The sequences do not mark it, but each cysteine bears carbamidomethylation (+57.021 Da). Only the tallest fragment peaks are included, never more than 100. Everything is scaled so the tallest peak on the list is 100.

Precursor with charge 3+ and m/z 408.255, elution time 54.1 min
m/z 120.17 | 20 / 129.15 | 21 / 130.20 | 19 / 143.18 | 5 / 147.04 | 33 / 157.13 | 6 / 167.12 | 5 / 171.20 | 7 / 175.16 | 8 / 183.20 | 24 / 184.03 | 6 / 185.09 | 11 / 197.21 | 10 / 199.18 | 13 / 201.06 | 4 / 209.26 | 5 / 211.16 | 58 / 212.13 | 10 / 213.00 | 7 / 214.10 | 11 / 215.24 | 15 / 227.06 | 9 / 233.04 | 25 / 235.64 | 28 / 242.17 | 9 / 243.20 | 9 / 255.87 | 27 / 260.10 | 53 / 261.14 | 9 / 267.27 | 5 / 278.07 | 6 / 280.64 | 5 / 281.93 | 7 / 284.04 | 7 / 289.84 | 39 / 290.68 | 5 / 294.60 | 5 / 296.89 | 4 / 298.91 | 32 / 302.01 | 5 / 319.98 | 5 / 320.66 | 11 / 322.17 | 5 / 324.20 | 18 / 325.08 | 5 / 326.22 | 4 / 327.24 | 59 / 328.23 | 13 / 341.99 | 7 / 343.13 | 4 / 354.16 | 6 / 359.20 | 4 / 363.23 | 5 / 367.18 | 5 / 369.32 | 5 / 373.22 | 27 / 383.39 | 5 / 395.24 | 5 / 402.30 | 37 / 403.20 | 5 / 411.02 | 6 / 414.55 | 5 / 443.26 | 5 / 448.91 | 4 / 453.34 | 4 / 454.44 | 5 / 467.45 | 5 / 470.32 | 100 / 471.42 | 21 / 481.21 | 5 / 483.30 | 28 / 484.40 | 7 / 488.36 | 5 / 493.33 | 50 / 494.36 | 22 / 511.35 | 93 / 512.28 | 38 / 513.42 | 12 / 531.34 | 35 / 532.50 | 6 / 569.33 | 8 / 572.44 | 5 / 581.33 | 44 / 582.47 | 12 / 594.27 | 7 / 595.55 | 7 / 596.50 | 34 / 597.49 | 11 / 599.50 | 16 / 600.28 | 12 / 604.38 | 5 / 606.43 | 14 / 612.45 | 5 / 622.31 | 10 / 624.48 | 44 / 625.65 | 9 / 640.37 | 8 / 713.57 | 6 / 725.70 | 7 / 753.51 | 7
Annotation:
- y1, 147.04
- y2, 260.10
- y3, 373.22
- y4, 470.32
- y4²⁺, 235.64
- y5, 599.50
- b2, 214.10
- b3, 327.24
- b5, 511.35
- b6, 624.48
- b7, 753.51
- y1-H2O, 129.15
- y2-H2O, 242.17
- y2-NH3, 243.20
- precursor-H2O³⁺, 402.30
- y4+i, 471.42
- b5+i, 512.28
- b6+i, 625.65
Plausible peptides:
1) GRLPSIEPLLK	firm, 99%
Mods: none | Share of listed intensity explained: 40% | Precursor neutral mass: 1221.743 Da | Stretches of unproven order: G1-R2, P4-S5

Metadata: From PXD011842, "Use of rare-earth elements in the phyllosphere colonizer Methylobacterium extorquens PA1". Source organism: Methylorubrum extorquens PA1. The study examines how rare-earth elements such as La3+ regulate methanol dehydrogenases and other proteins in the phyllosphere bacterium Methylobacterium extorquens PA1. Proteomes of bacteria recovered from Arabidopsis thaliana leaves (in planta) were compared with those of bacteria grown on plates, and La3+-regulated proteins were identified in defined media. Recorded for this sample: strain: PA1; material: bacterial cells. Cleavage enzyme: trypsin. Spectra from Orbitrap Fusion, fragmentation method HCD. Fragment tolerance: 0.5 m/z.